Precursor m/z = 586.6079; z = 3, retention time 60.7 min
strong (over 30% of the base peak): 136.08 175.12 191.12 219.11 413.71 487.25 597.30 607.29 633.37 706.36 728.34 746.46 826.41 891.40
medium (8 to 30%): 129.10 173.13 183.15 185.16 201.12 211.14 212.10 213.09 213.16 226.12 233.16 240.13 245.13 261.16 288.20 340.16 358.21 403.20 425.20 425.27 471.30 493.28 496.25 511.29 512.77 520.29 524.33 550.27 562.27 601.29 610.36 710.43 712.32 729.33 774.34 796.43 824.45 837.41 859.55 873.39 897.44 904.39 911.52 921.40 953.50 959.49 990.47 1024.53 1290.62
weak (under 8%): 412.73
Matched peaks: Y immonium 136.08 | y1 175.12 | y3 403.20 | y4 550.27 | b5 562.27 | y5 607.29 | y6 706.36 | b7 774.34 | y7 837.41 | b8-17 904.39 | b8 921.40
Proposed sequence: LGNYNPDFMVGFNNR
Confidence: 99%
Theoretical neutral mass: 1756.7991 Da
Precursor mass error: +1.6 ppm
Backbone bonds with an ion: 8 of 14
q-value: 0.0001
Stretches of unproven order: L1-N5, P6-D7
Probable co-eluting peptide: KFPFLILAPQNPNEK [z=3] - y4 487.25 | b4 520.29 | y5 601.29 | b5 633.37 | b6 746.46 | y7 826.41 | b7 859.55 | y8 897.44

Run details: Sample species: Maribacter sp. MAR_2009_72. Sample details: strain: MAR_2009_72 (DSM 29384); material: cells; medium: HaHa_100V with 0.3 g/L casamino acids; treatment: galactose; dose: 2 g/L; time: harvest at OD600 0.25. Digestion protease: trypsin. Instrument = Q Exactive HF; fragmentation = HCD.